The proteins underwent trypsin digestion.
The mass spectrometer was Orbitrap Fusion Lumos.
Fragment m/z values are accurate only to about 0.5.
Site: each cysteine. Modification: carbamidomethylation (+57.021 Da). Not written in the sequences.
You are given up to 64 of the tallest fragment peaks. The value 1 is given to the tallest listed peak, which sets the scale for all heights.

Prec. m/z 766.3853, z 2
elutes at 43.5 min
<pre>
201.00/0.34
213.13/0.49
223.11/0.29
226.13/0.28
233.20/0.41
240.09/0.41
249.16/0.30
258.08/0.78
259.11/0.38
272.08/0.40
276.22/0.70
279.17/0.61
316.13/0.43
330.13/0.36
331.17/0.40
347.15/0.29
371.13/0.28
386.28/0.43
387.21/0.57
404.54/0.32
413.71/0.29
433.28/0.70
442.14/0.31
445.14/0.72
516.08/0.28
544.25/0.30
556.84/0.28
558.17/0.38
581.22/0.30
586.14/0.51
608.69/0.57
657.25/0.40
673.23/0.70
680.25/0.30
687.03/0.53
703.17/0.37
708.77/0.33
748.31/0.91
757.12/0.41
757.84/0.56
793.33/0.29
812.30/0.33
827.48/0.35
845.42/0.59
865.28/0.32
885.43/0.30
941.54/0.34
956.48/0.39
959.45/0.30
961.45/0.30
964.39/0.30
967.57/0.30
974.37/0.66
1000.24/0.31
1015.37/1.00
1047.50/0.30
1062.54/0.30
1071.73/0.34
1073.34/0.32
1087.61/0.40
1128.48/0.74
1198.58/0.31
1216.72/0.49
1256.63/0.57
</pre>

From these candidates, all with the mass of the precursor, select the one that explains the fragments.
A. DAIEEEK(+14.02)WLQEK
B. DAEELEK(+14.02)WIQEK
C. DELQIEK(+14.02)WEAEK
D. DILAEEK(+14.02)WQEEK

Choose B, DAEELEK(+14.02)WIQEK. Counting the matched b and y ions gives 12 for A, 18 for B, 4 for C and 4 for D.

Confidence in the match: 90%
Annotated peaks:
- 1015.37: b8
- 1128.48: b9
- 445.14: b4
- 276.22: y2
- 974.37: y7
- 845.42: y6
- 1256.63: b10
- 1216.72: y9
- 316.13: b3
- 757.12: precursor-H2O++
- 1087.61: y8
- 558.17: b5
- 703.17: y5
- 544.25: y8++